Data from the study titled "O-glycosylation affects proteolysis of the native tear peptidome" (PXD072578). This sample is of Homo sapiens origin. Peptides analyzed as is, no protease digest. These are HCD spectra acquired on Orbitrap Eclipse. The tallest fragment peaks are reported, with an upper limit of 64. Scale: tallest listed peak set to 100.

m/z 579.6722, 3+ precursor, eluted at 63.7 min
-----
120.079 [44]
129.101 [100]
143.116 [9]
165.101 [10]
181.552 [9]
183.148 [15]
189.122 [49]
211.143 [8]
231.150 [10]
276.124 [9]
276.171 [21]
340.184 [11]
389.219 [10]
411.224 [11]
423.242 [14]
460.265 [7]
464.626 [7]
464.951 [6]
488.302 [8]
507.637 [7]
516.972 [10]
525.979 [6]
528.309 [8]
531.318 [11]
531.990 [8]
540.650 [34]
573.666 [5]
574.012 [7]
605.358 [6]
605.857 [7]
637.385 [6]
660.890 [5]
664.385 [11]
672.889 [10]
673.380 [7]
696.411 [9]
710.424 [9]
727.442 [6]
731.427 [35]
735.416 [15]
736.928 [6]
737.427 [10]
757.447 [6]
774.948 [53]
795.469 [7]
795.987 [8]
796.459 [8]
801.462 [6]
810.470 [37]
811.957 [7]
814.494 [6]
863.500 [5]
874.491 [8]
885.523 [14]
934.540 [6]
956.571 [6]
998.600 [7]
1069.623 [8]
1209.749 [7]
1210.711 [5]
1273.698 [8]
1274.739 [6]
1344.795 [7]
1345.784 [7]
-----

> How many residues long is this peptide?
15 residues.

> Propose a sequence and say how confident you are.
FKFQLAKFKAPLEAV
P(correct): 99%

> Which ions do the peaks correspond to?
120.079 → immonium F
183.148 → internal PL-CO
189.122 → y2
211.143 → internal PL
276.171 → b2
340.184 → internal PLE
389.219 → internal FQL
411.224 → internal APLE
423.242 → b3
528.309 → y5
573.666 → prec-H2O^3+
605.358 → b10^2+
605.857 → b10^2+ isotope
664.385 → b5
710.424 → b12^2+
727.442 → y7
731.427 → y13^2+
735.416 → b6
774.948 → b13^2+
795.469 → y14^2+
801.462 → b14-H2O^2+
810.470 → b14^2+
863.500 → b7
874.491 → y8

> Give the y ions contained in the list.
y2, y5, y7, y8, y13 and y14.

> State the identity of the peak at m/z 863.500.
Assignment for m/z 863.500: b7, i.e. the first 7 residues (FKFQLAK), charge 1+.

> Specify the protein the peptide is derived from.
Secretoglobin family 1D member 1 (SCGB1D1, O95968), residues 42 to 56.